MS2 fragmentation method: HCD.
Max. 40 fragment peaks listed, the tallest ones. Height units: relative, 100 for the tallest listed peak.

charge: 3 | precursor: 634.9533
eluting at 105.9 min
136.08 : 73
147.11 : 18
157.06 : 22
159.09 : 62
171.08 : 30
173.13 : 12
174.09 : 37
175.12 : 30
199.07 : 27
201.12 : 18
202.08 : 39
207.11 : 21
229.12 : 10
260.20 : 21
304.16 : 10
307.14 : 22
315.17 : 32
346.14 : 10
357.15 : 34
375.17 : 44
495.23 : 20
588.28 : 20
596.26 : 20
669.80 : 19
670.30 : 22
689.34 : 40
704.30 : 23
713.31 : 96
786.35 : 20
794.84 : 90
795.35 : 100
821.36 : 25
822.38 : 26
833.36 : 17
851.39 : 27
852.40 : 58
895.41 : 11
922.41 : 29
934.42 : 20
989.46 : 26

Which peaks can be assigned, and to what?
175.12,y1
304.16,y2
588.28,y4
689.34,y5
852.40,y6
989.46,y7
495.23,y7 2+
596.26,y9 2+
669.80,y10 2+
713.31,y11 2+
794.84,y12 2+
851.39,y13 2+
202.08,b2
315.17,b3
704.30,y11-H2O 2+
174.09,a2
173.13,internal-SL-CO
201.12,internal-SL
136.08,Y immonium
670.30,y10 2+ M+1
795.35,y12 2+ M+1

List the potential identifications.
#1 NSLYSFSDHYTHFER (99%)

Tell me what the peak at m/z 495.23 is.
Identity of m/z 495.23: y7 2+ - the last 7 residues (HYTHFER), charge 2+.

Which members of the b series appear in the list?
b2 and b3.

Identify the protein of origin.
Coiled-coil domain-containing protein 82 (CCDC82, Q8N4S0), residues 328 to 342.

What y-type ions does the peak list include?
y1, y2, y4, y5, y6, y7, y9, y10, y11, y12 and y13.